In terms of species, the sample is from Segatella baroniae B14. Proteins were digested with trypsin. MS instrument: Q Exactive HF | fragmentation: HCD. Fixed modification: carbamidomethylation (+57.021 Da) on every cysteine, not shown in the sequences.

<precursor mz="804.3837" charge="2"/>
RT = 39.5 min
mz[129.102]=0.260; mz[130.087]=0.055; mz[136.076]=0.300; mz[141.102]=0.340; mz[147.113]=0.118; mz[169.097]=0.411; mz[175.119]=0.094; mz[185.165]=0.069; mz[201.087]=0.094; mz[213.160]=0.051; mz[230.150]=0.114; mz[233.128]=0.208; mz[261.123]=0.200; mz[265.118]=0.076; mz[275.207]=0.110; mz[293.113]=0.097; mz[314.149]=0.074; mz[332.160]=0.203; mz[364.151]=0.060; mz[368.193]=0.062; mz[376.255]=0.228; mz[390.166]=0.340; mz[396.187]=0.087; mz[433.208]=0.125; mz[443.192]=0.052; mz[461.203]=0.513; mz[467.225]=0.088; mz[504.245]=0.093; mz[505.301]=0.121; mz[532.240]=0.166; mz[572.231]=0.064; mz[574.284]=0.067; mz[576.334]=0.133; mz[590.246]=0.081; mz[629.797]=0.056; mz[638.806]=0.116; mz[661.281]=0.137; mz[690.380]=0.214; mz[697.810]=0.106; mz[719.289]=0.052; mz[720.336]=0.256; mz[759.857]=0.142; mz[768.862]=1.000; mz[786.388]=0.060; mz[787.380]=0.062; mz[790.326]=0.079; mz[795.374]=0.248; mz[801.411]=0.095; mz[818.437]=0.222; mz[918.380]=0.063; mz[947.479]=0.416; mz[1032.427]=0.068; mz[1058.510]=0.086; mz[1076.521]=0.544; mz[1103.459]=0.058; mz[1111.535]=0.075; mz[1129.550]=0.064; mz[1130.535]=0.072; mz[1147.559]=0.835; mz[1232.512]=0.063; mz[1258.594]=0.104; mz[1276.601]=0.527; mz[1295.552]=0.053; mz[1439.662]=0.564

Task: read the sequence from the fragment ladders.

The precursor is at m/z 804.3837, its charge is 2+, and its neutral mass is 1606.753 Da.

y ions read from the C-terminal end; the starting point is water plus a proton (19.018):
y1 147.113: +128.095 = K
y2 275.207: +128.094 = K
y3 376.255: +101.048 = T
y4 505.301: +129.046 = E
y5 576.334: +71.033 = A
y6 690.380: +114.046 = N
y7 818.437: +128.057 = Q
y8 947.479: +129.042 = E
y9 1076.521: +129.042 = E
y10 1147.559: +71.038 = A
y11 1276.601: +129.042 = E
y12 1439.662: +163.061 = Y
The last y ion falls 168.10 short of MH+, which corresponds to possibly A + P (order not shown)

b series, read from the N-terminus, beginning at a proton (1.007):
b2 169.097: +168.090 = possibly A + P (order not shown)
b3 332.160: +163.063 = Y
b4 461.203: +129.043 = E
b5 532.240: +71.037 = A
b6 661.281: +129.041 = E
b7 790.326: +129.045 = E
b8 918.380: +128.054 = Q
b9 1032.427: +114.047 = N
b10 1103.459: +71.032 = A
b11 1232.512: +129.053 = E
Final b -> MH+ less water: 357.24 = a gap, not read here

Sequence with mass gaps: <168.090>YEAEEQNAETKK.

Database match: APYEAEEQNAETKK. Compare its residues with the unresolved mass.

168.090 Da is AP, whose residues add up to 168.090.
The whole peptide comes to 1606.747 Da, against 1606.753 measured.

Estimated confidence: high
Ions assigned: 129.10 = y1-H2O, 130.09 = y1-NH3, 136.08 = immonium Y, 141.10 = a2, 147.11 = y1, 169.10 = b2, 201.09 = EA internal, 230.15 = TK internal, 233.13 = PY-CO internal, 261.12 = PY internal, 265.12 = YE-CO internal, 275.21 = y2, 293.11 = YE internal, 314.15 = b3-H2O, 332.16 = b3, 364.15 = YEA internal, 376.26 = y3, 390.17 = PYE internal, 433.21 = a4, 443.19 = b4-H2O, 461.20 = b4, 504.25 = a5, 505.30 = y4, 532.24 = b5, 574.28 = y10 2+, 576.33 = y5, 590.25 = PYEAE internal, 629.80 = y11-H2O 2+, 638.81 = y11 2+, 661.28 = b6, 690.38 = y6, 719.29 = PYEAEE internal, 720.34 = y12 2+, 759.86 = y13-H2O 2+, 768.86 = y13 2+, 790.33 = b7, 795.37 = prec-H2O 2+, 801.41 = y7-NH3, 818.44 = y7, 918.38 = b8, 947.48 = y8, 1032.43 = b9, 1058.51 = y9-H2O, 1076.52 = y9, 1103.46 = b10, 1129.55 = y10-H2O, 1130.54 = y10-NH3, 1147.56 = y10, 1232.51 = b11, 1258.59 = y11-H2O, 1276.60 = y11, 1439.66 = y12